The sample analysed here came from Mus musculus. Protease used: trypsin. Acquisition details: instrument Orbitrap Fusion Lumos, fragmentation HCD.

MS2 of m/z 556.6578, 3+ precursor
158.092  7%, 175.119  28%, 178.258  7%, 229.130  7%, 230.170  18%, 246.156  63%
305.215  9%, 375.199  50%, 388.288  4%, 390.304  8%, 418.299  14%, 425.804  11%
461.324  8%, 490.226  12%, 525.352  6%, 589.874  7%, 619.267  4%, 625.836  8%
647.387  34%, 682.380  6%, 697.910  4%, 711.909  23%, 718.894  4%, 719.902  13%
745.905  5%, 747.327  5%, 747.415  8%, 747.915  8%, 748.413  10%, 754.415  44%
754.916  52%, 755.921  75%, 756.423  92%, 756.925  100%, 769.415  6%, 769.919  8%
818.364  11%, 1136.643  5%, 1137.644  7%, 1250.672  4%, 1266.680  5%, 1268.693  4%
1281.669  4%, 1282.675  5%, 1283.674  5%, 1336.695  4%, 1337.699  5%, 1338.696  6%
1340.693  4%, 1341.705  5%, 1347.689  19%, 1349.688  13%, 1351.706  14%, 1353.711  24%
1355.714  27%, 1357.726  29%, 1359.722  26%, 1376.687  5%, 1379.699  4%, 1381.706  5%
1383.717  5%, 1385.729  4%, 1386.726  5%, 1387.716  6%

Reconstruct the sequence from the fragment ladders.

The 3+ precursor ion, m/z 556.6578, has neutral mass 1666.952 Da.

y series, C-terminal residue first, counted from water plus a proton (19.018):
y1 175.119: +156.101 = R
y2 246.156: +71.037 = A
y3 375.199: +129.043 = E
y4 490.226: +115.027 = D
y5 619.267: +129.041 = E
y6 747.327: +128.060 = Q
y7 818.364: +71.037 = A
y8 1250.672: +432.308 = K(+304.21)
Subtract the last y ion from the whole peptide (MH+): 417.29 = L/I with the terminal +304.21

This spectrum was matched to [TMTpro]-IK[TMTpro]AQEDEAR, which has a computed mass of 1666.950 Da. The steps do not tell L from I, so the letters chosen there are not shown by the ladders.

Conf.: confident, 99%
Interpreted peaks: y(1) = 175.119, y(2) = 246.156, y(3) = 375.199, y(4) = 490.226, y(5) = 619.267, y(6) = 747.327, y(7) = 818.364, y(8) = 1250.672, y(8)++ = 625.836, b(1) = 418.299, b(2)++ = 425.804, b(3)++ = 461.324, b(4)++ = 525.352, b(5)++ = 589.874, b(6)++ = 647.387, b(7)++ = 711.909, y(1)-NH3 = 158.092, y(2)-NH3 = 229.130, a(1) = 390.304, tag ion = 305.215